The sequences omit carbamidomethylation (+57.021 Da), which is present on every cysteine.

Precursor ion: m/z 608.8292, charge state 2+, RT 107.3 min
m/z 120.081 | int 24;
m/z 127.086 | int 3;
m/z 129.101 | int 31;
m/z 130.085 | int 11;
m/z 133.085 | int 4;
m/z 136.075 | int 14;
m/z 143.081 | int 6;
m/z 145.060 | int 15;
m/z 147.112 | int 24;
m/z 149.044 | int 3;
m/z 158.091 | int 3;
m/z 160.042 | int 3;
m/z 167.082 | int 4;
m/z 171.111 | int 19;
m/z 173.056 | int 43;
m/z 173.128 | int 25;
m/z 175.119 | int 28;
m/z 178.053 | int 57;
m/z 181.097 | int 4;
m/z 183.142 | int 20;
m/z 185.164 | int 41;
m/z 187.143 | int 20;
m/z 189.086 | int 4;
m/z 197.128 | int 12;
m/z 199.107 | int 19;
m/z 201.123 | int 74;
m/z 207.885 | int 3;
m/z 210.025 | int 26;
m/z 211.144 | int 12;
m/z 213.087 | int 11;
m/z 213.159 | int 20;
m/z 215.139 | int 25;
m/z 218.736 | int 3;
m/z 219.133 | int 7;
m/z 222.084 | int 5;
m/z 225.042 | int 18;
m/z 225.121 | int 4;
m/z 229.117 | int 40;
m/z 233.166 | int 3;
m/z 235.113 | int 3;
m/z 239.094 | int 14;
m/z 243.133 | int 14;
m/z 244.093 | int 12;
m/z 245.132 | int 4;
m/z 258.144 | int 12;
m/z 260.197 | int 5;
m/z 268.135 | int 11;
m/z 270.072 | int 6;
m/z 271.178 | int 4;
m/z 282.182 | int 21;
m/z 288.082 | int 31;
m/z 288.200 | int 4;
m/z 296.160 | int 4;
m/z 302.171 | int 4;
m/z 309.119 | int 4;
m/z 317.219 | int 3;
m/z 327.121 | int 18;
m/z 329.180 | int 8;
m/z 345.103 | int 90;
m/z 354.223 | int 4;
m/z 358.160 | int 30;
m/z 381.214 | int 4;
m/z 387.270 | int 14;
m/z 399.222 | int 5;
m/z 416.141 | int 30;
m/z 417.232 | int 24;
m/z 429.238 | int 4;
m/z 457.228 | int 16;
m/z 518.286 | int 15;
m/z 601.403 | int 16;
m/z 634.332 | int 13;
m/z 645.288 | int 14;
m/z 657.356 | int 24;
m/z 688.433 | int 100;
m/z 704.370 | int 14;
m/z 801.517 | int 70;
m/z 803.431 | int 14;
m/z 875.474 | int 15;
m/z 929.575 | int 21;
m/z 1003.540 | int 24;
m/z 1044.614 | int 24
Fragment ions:
  688.433 y6
  345.103 b3
  801.517 y7
  173.056 b1
  288.082 b2
  416.141 b4
  175.119 y1
  1044.614 y10
  929.575 y9
  601.403 y5
  145.060 a1
  387.270 y3
  244.093 DGA internal
  329.180 GAIS internal
  270.072 b2-H2O
  271.178 y2-NH3
  302.171 IST internal
  288.200 y2
  158.091 y1-NH3
Interpretation: (carb)-EDGAISTIVLR
Match confidence: fairly high
Calculated monoisotopic mass: 1215.6459 Da
Mass error: -1.7 ppm
Matched intensity: 36%
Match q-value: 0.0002
From protein: T-complex protein 1 subunit theta (CCT8, P50990)
Species: Homo sapiens
Precursor neutral mass: 1215.644 Da
Order not shown by the fragments: T7-I8

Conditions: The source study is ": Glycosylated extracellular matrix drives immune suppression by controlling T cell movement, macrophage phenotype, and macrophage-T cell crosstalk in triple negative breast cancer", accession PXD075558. The origin of the sample is Homo sapiens. ECM-focused proteomics of decellularized human triple-negative breast cancer tissue, including matched adjacent tissue. The protein sample was treated with trypsin for digestion. MS used: Q Exactive.